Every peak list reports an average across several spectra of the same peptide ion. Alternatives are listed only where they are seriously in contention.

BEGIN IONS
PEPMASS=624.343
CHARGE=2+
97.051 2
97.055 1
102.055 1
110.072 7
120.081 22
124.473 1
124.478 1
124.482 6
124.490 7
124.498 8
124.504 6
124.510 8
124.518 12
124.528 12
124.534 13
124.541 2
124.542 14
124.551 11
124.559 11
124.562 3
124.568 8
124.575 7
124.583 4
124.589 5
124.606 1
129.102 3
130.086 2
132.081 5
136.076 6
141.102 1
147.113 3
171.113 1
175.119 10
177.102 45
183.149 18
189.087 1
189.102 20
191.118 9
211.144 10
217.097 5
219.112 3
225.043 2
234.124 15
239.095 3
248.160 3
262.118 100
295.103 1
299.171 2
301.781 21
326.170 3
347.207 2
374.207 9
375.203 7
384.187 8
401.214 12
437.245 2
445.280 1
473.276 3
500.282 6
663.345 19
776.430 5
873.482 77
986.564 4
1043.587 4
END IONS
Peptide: (cam)-FGLPIYVPER, almost certain
Calculated mass: 1246.6710 Da; Residues whose order the peaks leave open: P8-E9
Fragment matches:
- 175.119: y1
- 401.214: y3
- 500.282: y4
- 663.345: y5
- 776.430: y6
- 873.482: y7
- 437.245: y7^2
- 986.564: y8
- 1043.587: y9
- 262.118: b2
- 375.203: b3
- 384.187: y3-NH3
- 177.102: a1
- 234.124: a2
- 347.207: a3
- 171.113: GL internal
- 183.149: LP-CO internal
- 211.144: LP internal
- 326.170: VPE internal
- 374.207: PIY internal
- 473.276: PIYV internal
- 102.055: imm(E)
- 120.081: imm(F)
- 136.076: imm(Y)

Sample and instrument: Derived from Escherichia coli. The data were collected using HCD fragmentation.